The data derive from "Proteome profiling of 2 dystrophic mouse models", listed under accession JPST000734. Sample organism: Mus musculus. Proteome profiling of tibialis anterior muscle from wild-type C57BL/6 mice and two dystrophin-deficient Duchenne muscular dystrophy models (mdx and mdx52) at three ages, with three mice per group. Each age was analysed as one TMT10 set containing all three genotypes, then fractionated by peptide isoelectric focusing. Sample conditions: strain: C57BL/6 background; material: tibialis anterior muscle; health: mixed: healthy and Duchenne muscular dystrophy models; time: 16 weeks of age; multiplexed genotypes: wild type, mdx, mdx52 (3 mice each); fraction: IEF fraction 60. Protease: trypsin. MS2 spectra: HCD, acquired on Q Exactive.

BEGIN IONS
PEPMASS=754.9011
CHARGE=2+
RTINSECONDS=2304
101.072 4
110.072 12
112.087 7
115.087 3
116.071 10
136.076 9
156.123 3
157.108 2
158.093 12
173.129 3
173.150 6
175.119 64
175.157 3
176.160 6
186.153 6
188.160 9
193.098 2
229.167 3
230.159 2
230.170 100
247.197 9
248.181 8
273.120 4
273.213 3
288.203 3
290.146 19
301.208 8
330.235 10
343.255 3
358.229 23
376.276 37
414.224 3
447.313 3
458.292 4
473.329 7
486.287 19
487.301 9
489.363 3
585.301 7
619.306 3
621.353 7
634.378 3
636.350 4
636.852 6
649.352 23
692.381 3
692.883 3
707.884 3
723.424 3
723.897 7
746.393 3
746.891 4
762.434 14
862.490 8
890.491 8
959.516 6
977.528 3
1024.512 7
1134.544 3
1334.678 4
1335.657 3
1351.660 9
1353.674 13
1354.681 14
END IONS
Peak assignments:
y1 175.119
y2 290.146
y5 619.306
b1 358.229
b2 486.287
b3 649.352
b4 762.434
b5 890.491
b6 977.528
b9 1334.678
y1-H2O 157.108
y1-NH3 158.093
y2-NH3 273.120
y9-NH3 1134.544
b6-H2O 959.516
a1 330.235
a2 458.292
a3 621.353
precursor-NH3++ 746.393
immonium Q 101.072
immonium R-NH3 112.087
immonium Y 136.076
tag ion 230.170
precursor-NH3++ isotope 746.891
Ranking:
* [TMT6plex]-QQYLQSIEDR (99%)
Formula: C62[13C]4H106N17[15N]O22
Calculated monoisotopic mass: 1507.7834 Da
Matched intensity: 58%
Bond coverage: 8 of 9
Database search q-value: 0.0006
Protein match: Succinate dehydrogenase [ubiquinone] iron-sulfur subunit, mitochondrial (Sdhb, Q9CQA3)
Residues the ladder does not order: I7-E8